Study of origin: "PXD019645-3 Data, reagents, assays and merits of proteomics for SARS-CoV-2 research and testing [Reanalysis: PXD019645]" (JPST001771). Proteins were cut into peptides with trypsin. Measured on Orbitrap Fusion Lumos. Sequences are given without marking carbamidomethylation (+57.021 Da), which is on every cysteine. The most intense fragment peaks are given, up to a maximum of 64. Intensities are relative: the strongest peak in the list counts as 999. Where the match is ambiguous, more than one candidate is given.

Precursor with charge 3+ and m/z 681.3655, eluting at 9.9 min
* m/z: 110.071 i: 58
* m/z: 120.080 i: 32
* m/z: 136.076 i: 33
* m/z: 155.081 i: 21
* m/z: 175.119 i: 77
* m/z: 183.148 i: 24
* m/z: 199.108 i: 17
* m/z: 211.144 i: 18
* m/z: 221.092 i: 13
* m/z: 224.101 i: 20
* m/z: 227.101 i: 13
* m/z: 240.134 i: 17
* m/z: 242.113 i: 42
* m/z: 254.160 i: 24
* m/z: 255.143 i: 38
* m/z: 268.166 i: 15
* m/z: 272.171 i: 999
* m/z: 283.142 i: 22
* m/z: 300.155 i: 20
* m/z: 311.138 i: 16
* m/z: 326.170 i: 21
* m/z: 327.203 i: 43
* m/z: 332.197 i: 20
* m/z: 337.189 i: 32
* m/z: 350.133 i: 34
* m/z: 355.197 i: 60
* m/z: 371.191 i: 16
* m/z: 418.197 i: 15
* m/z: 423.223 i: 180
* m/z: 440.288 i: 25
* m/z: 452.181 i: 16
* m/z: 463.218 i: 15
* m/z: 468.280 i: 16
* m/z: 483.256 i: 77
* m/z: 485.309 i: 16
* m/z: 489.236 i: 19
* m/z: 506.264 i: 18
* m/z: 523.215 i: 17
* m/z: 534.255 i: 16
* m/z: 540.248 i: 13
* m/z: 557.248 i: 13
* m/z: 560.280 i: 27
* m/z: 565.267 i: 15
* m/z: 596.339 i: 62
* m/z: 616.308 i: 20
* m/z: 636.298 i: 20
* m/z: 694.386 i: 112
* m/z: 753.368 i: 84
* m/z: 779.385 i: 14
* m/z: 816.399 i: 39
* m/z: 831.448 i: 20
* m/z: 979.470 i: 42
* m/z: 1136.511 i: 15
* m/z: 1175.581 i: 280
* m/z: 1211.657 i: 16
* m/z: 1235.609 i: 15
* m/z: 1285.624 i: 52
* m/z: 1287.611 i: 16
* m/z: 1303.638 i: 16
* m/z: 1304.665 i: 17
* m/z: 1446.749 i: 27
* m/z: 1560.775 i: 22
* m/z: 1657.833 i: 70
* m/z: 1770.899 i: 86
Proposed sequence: LPGSIQPVYGAQHPPLDPR (confident, 99%)
Modifications: none
Formula: C93H144N26O26
Theoretical neutral mass: 2041.0745 Da
Mass error: +0.1 ppm
Explained intensity: 63%
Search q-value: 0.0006
Interpreted peaks: [(175.12, "y1"), (272.17, "y2"), (694.39, "y6"), (831.45, "y7"), (1446.75, "y13"), (211.14, "b2"), (268.17, "b3"), (355.20, "b4"), (468.28, "b5"), (596.34, "b6"), (254.16, "y2-H2O"), (255.14, "y2-NH3"), (483.26, "y4-NH3"), (337.19, "b4-H2O"), (183.15, "a2"), (327.20, "a4"), (440.29, "a5"), (155.08, "int(PG)"), (221.09, "int(YG)"), (224.10, "int(PGS-H2O)"), (242.11, "int(PGS)"), (326.17, "int(PLD)"), (423.22, "int(PPLD)"), (616.31, "int(PVYGAQ)"), (110.07, "immonium H"), (136.08, "immonium Y")]